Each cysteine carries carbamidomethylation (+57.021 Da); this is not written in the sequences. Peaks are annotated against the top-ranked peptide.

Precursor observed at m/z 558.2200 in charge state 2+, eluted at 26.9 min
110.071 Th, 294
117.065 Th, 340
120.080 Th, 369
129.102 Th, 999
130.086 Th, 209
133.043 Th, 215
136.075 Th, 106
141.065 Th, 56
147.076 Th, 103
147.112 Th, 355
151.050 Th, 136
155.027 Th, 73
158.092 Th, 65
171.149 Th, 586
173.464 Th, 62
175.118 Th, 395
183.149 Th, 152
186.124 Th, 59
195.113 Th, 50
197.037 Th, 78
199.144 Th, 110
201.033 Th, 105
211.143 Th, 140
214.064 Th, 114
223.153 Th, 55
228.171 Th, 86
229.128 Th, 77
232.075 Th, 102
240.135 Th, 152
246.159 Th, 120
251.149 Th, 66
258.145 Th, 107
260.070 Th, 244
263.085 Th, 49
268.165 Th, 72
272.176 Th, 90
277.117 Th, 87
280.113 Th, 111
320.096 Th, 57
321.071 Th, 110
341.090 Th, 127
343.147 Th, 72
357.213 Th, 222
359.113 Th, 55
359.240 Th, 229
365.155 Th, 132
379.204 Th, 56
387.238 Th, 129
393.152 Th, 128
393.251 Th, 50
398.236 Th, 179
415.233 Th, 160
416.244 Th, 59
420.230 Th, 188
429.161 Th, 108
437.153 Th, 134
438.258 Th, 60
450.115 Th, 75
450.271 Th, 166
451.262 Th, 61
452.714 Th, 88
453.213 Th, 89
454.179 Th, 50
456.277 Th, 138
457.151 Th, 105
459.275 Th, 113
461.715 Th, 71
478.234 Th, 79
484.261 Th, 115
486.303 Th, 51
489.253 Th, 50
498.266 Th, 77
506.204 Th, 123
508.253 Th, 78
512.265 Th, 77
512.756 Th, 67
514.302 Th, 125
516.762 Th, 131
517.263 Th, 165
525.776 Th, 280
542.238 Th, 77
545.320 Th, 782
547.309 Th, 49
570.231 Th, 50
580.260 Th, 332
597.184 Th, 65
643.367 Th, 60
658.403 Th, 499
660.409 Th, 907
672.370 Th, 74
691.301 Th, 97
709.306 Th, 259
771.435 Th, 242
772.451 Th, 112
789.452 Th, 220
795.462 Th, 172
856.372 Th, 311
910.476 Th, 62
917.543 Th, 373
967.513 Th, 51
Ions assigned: 147.112 y1, 420.230 y3, 580.260 y4, 709.306 y5, 856.372 y6, 260.070 b2, 129.102 y1-H2O, 130.086 y1-NH3, 232.075 a2, 120.080 immonium F, 133.043 immonium C(cam)
Shortlist:
- [+42.0106]-GCFECCIK (confidence 0.99)
Mods: acetylation on the N-terminus | Molecular formula: C45H70N12O15S3 | Calculated mass: 1114.4246 Da | Error: +0.8 ppm | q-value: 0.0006 | Stretches of unproven order: G1-C2, C6-I7

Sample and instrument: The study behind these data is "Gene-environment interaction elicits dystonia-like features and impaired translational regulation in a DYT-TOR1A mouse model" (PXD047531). Sampled organism(s): Mus musculus. The study tests whether a peripheral nerve crush injury triggers dystonia-like movement in mice carrying the DYT-TOR1A knock-in mutation, compared with wild-type mice. Cortex, striatum and cerebellum from injured and naive animals were profiled by proteomics as part of a multi-omic analysis. The sample: material: cerebral cortex; treatment: naive (no nerve injury); fraction: 5. Peptides were produced with trypsin as the protease. Data were collected with HCD fragmentation on Orbitrap Fusion.